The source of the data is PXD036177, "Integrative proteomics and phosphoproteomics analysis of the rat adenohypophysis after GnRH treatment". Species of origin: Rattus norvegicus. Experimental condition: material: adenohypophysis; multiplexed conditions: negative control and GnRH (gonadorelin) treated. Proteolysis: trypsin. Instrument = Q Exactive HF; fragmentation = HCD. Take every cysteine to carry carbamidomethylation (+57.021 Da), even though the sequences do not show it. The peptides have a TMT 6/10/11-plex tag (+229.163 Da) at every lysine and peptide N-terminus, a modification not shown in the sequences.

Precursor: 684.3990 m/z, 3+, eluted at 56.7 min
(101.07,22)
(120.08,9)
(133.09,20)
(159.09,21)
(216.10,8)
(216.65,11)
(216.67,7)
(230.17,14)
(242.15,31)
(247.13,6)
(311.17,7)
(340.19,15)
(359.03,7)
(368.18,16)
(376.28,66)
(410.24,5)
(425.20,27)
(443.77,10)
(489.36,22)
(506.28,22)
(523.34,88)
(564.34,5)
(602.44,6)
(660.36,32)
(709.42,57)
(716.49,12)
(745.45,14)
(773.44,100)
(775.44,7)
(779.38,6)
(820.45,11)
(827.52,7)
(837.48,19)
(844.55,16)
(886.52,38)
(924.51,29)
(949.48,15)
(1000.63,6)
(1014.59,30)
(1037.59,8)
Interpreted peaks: 101.07 [Imm-Q]; 120.08 [Imm-F]; 159.09 [Imm-W]; 216.10 [internal SQ]; 230.17 [intact tag]; 242.15 [internal LQ]; 376.28 [y1]; 506.28 [b2]; 523.34 [y2]; 660.36 [b4]; 709.42 [y3]; 745.45 [a5]; 773.44 [b5]; 820.45 [y4-NH3]; 837.48 [y4]; 886.52 [b6]; 924.51 [y5]; 1014.59 [b7]; 1037.59 [y6]
Best candidate: FEPGILQLSQWFK, 0.99
Explained intensity: 73%
Bond coverage: 10 of 12
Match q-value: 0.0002
Neutral mass: 2050.175 Da
Residues the ladder does not order: F1-E2, P3-G4